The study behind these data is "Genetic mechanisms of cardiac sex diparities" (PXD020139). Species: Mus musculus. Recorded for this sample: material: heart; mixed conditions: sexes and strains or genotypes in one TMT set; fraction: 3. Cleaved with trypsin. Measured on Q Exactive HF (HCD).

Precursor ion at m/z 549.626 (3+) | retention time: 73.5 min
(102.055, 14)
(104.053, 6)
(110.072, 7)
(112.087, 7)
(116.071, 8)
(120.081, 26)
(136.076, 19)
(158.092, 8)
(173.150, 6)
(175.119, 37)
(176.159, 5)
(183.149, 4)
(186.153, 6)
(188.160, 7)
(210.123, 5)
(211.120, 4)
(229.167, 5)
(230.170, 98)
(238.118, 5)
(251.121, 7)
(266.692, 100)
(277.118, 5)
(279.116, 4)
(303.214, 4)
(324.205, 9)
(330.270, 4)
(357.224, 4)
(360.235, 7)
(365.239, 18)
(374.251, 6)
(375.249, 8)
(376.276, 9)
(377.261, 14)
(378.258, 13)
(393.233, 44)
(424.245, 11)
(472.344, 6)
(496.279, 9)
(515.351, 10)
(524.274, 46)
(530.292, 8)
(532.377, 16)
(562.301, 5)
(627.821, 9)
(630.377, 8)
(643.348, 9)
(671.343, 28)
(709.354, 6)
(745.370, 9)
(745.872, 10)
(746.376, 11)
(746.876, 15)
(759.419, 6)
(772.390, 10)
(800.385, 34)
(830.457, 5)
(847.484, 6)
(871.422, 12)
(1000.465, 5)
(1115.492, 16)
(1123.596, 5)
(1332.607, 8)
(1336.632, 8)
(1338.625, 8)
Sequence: (tmt)-YMFEAEDK(tmt)R
Match probability: 0.99
Modifications: a TMT 6/10/11-plex tag on the N-terminus and a TMT 6/10/11-plex tag on K8 | Chemical formula: C68[13C]8H117N15[15N]2O21S | Theoretical neutral mass: 1645.8540 Da | Taxon: Mus musculus | Neutral mass: 1645.856 Da
Labelled peaks: [(266.69, "y2(2+)"), (230.17, "cleaved tag"), (524.27, "b2"), (393.23, "b1"), (175.12, "y1"), (800.39, "b4"), (671.34, "b3"), (120.08, "immonium F"), (136.08, "immonium Y"), (365.24, "a1"), (532.38, "y2"), (1115.49, "b7"), (102.06, "immonium E"), (871.42, "b5"), (424.25, "y5(2+)"), (515.35, "y2-17"), (772.39, "a4"), (324.21, "y3(2+)"), (627.82, "y8(2+)"), (643.35, "a3"), (496.28, "a2"), (158.09, "y1-17"), (630.38, "y3-17"), (112.09, "immonium R-17"), (251.12, "int MF-28"), (104.05, "immonium M"), (847.48, "y5"), (759.42, "y4-17"), (1000.47, "b6"), (277.12, "int FE"), (1123.60, "y7"), (830.46, "y5-17"), (562.30, "y7(2+)"), (279.12, "int MF")]